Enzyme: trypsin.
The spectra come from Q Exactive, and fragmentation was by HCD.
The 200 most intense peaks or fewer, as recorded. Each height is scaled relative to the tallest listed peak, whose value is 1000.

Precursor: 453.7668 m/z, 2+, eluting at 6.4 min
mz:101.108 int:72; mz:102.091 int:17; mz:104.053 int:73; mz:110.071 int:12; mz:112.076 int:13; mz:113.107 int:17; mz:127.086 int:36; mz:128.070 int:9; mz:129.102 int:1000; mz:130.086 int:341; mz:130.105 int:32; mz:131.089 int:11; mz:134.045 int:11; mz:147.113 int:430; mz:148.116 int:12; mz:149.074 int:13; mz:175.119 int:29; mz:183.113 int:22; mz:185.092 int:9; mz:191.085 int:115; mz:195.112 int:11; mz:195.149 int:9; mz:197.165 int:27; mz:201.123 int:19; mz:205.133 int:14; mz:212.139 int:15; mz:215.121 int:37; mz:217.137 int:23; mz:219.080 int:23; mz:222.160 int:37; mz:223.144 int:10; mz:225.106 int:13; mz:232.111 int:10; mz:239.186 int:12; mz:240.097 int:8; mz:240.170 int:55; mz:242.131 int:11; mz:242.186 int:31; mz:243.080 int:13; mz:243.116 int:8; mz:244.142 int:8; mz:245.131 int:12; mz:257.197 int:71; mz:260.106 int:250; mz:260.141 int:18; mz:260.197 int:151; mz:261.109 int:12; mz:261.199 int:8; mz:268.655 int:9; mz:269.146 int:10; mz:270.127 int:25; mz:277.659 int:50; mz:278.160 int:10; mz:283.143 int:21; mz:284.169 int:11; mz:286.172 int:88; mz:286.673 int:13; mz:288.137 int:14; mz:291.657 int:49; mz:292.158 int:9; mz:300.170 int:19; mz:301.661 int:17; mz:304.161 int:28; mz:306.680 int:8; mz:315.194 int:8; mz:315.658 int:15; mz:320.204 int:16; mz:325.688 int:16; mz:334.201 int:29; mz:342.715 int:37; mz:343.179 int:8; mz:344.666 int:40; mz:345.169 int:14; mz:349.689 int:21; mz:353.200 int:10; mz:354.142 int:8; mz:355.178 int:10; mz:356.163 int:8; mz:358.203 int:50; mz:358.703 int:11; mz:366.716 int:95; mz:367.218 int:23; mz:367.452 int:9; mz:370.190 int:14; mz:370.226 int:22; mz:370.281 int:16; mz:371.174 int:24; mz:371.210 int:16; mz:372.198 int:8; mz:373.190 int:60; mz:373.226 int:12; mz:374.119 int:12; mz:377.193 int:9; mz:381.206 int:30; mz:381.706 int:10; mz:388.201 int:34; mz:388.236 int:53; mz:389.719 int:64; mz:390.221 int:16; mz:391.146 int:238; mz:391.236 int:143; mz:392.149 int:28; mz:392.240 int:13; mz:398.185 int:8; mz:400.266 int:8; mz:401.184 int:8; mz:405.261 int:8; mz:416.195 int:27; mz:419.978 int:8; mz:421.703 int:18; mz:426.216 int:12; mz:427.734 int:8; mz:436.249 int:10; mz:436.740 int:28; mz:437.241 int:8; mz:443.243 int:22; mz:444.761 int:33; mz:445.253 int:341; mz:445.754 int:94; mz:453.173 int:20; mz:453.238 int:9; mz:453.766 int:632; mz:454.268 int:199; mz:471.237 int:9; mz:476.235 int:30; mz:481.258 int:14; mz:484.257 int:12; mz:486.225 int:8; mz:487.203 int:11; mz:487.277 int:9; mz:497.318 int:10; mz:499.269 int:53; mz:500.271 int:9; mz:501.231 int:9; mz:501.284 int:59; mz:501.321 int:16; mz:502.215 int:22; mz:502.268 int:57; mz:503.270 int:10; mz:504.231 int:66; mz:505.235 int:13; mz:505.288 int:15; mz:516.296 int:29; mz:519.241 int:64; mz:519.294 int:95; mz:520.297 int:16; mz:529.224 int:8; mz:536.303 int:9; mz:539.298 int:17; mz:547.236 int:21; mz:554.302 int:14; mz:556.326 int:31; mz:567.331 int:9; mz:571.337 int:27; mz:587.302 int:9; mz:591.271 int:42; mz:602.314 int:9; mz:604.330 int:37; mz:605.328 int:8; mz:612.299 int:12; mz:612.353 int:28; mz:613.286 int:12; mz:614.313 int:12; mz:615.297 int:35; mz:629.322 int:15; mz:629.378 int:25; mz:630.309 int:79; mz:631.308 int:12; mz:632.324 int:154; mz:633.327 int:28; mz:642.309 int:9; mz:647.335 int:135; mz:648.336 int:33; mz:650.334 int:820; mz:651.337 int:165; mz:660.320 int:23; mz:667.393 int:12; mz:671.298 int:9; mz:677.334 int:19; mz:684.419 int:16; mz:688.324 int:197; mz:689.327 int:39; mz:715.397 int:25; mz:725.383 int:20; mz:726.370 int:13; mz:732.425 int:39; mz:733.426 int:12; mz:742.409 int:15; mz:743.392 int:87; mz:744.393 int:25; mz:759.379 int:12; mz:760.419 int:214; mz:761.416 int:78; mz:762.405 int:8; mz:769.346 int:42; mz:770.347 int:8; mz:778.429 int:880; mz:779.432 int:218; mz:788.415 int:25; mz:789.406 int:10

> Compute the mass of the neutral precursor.
In daltons, 905.519, from (m/z − 1.00728) × 2.

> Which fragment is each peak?
a1: 101.108
immonium M: 104.053
y1-H2O: 129.102
y1-NH3: 130.086
y1-H2O M+1: 130.105
y1-NH3 M+1: 131.089
y1: 147.113
y1 M+1: 148.116
int(ML-CO): 217.137
int(MQ-CO): 232.111
b2-H2O: 239.186
b2-NH3: 240.170
y2-H2O: 242.186
int(ML): 245.131
b2: 257.197
int(MQ): 260.106
int(KM): 260.141
y2: 260.197
int(MQ) M+1: 261.109
y2 M+1: 261.199
b5-NH3++: 315.658
b3-H2O: 370.226
b3-NH3: 371.210
b6-NH3++: 372.198
int(QML): 373.190
y3-H2O: 373.226
y6-NH3++: 381.206
y6-NH3++ M+1: 381.706
int(KMQ): 388.201
b3: 388.236
y6++: 389.719
y6++ M+1: 390.221
int(MQM): 391.146
y3: 391.236
int(MQM) M+1: 392.149
y3 M+1: 392.240
p-H2O++: 444.761
p-NH3++: 445.253
p-NH3++ M+1: 445.754
p++: 453.766
p++ M+1: 454.268
b4-NH3: 499.269
b4-NH3 M+1: 500.271
y4-H2O: 501.284
y4-NH3: 502.268
y4-NH3 M+1: 503.270
int(MQML): 504.231
int(MQML) M+1: 505.235
b4: 516.296
int(KMQM): 519.241
y4: 519.294
y4 M+1: 520.297
b5-H2O: 629.322
b5-NH3: 630.309
b5-NH3 M+1: 631.308
b5: 647.335
b5 M+1: 648.336
y5: 650.334
y5 M+1: 651.337
a6: 732.425
a6 M+1: 733.426
b6-H2O: 742.409
b6-NH3: 743.392
b6-NH3 M+1: 744.393
b6: 760.419
b6 M+1: 761.416
y6: 778.429
y6 M+1: 779.432

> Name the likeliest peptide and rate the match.
KKMQMLK
Reliability: 99%
Other candidates: none in contention

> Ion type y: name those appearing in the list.
y1, y2, y3, y4, y5 and y6.